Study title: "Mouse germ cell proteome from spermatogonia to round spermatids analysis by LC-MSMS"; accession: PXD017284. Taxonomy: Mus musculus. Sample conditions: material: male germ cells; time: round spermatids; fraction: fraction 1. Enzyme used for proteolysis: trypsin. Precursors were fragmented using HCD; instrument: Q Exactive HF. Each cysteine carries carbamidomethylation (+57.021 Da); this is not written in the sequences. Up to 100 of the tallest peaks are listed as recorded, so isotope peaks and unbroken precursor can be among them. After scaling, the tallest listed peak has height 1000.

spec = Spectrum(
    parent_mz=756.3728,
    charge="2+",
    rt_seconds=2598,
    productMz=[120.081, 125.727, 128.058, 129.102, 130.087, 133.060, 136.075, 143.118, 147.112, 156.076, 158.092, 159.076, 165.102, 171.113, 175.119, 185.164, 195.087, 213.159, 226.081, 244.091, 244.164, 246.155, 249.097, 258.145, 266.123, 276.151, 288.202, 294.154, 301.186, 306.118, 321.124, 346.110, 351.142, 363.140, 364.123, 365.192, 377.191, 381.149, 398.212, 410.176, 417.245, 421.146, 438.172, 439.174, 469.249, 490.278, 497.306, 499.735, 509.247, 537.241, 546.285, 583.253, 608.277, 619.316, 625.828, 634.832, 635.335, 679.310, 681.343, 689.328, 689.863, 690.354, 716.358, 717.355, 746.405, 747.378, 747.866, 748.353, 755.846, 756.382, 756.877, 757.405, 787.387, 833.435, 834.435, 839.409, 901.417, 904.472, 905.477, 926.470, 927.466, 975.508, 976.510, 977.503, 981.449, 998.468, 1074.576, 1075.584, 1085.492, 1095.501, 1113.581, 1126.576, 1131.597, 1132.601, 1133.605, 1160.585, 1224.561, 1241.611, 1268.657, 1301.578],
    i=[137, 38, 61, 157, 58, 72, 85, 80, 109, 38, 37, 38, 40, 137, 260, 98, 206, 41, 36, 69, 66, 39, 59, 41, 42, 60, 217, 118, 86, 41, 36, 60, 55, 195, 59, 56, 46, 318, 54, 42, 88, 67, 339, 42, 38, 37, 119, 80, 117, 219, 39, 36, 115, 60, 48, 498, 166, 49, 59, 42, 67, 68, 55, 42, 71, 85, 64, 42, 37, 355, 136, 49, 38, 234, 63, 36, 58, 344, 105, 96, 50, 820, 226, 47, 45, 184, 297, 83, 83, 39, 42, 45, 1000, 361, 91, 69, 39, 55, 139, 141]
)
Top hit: DQHGVAASSLEELR (99%)
PTMs: none
Formula: C62H102N20O24
Monoisotopic mass: 1510.7376 Da
Explained intensity: 67%
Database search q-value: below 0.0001
Protein match: DNA fragmentation factor subunit alpha (Dffa, O54786)
Position in protein: 30-43
Taxon: Mus musculus
Order not fixed by the main ion series: D1-Q2, S9-L10
Ion assignments: 143.118 int(VA-CO) | 158.092 y1-NH3 | 159.076 int(AS) | 171.113 int(VA) | 175.119 y1 | 195.087 int(HG) | 226.081 b2-H2O | 244.091 b2 | 266.123 int(QH) | 288.202 y2 | 294.154 int(HGV) | 363.140 b3-H2O | 364.123 b3-NH3 | 365.192 int(HGVA) | 381.149 b3 | 410.176 a4 | 417.245 y3 | 421.146 b4-NH3 | 438.172 b4 | 439.174 b4 M+1 | 509.247 a5 | 537.241 b5 | 546.285 y4 | 608.277 b6 | 625.828 y12-H2O 2+ | 634.832 y12 2+ | 635.335 y12 2+ M+1 | 679.310 b7 | 690.354 y13-NH3 2+ | 746.405 y6 | 747.866 prec-NH3 2+ | 833.435 y7 | 834.435 y7 M+1 | 904.472 y8 | 905.477 y8 M+1 | 975.508 y9 | 976.510 y9 M+1 | 1074.576 y10 | 1075.584 y10 M+1 | 1095.501 b11 | 1113.581 y11-H2O | 1131.597 y11 | 1132.601 y11 M+1 | 1133.605 y11 M+2 | 1268.657 y12